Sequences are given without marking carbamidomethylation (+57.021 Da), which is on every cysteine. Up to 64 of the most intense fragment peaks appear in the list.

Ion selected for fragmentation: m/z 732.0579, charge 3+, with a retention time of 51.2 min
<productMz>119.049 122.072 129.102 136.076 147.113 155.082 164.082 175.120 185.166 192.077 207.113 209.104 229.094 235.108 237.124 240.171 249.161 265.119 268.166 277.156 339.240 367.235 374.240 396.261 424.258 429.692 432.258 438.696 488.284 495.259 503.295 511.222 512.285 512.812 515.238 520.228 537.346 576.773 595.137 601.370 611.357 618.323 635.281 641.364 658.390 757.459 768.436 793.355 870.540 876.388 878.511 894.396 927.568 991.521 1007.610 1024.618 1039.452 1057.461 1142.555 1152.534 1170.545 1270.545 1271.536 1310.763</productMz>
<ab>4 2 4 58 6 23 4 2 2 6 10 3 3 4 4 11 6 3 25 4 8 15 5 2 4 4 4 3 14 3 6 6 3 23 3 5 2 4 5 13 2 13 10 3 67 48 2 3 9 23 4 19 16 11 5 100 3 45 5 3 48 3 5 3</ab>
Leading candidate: (+42.01)-SRAYDGTTYLPGIVGLNNIK (0.99)
Modifications: acetylation on the N-terminus; Calculated mass: 2193.1430 Da; Precursor mass error: +4.0 ppm; Bonds covered: 13 of 19; From protein: Ubiquitin carboxyl-terminal hydrolase 39 (USP39, Q53GS9); Protein positions: 212-231; Order not shown by the fragments: S1-D5, G6-T7, N18-I19
Interpreted peaks: 1024.62 -> y10 | 658.39 -> y6 | 136.08 -> Imm-Y | 757.46 -> y7 | 1170.55 -> b10 | 1057.46 -> b9 | 268.17 -> internal LPG | 512.81 -> y10++ | 876.39 -> b8-H2O | 155.08 -> internal PG | 894.40 -> b8 | 927.57 -> y9 | 367.24 -> internal PGIV | 488.28 -> y4 | 601.37 -> y5 | 635.28 -> b5 | 207.11 -> internal AY-CO | 870.54 -> y8 | 249.16 -> internal YL-CO | 147.11 -> y1 | 1142.56 -> a10 | 520.23 -> b9-H2O++ | 374.24 -> y3 | 237.12 -> internal TY-CO | 235.11 -> internal AY | 277.16 -> internal YL | 424.26 -> internal PGIVG | 129.10 -> y1-H2O | 576.77 -> b10-H2O++ | 1152.53 -> b10-H2O | 1039.45 -> b9-H2O | 793.36 -> b7 | 641.36 -> y6-NH3 | 438.70 -> b8-H2O++ | 265.12 -> internal TY | 229.09 -> internal NN

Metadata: Biological source: Homo sapiens. Precursor fragmentation: HCD.